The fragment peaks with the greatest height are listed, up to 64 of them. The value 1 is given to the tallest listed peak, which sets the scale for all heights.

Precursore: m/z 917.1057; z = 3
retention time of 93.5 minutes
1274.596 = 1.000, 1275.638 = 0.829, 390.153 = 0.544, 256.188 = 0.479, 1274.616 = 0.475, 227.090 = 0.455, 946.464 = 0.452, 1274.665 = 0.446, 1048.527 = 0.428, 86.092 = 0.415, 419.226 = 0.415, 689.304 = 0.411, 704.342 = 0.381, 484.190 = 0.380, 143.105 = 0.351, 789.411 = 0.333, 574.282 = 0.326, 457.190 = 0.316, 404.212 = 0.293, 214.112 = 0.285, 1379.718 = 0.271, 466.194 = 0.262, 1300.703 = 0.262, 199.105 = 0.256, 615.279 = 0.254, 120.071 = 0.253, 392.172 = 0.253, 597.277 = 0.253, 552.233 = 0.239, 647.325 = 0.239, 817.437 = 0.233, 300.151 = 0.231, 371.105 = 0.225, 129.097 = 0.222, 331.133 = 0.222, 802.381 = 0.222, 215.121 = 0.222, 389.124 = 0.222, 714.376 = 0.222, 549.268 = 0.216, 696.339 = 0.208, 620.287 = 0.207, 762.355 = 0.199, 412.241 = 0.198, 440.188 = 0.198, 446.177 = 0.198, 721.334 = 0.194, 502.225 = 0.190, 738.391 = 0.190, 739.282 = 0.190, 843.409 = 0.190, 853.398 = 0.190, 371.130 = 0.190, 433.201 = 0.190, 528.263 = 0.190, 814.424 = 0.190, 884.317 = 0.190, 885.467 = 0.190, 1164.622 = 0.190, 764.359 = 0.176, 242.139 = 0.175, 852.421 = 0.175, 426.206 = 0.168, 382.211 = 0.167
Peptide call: DGDTILVGGFGLC(+57.02)GIPEYAIDYIYK
Match probability: 90%
Monoisotopic mass: 2748.3357 Da | Error: -14.7 ppm | Bond coverage: 6 of 24 | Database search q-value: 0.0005 | Species: Helicobacter pylori | Neutral mass: 2748.295 Da | Order not shown by the fragments: D1-T4, I5-V7, G8-I15, P16-E17, I20-K25
What each peak is: 389.124: b4 | 597.277: b6-H2O | 696.339: b7-H2O | 714.376: b7 | 814.424: y6 | 885.467: y7 | 1048.527: y8 | 1274.616: y10

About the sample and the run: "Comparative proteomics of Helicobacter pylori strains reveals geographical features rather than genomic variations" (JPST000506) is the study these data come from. Conditions of this sample: organism: Helicobacter pylori. The proteins had been digested by trypsin.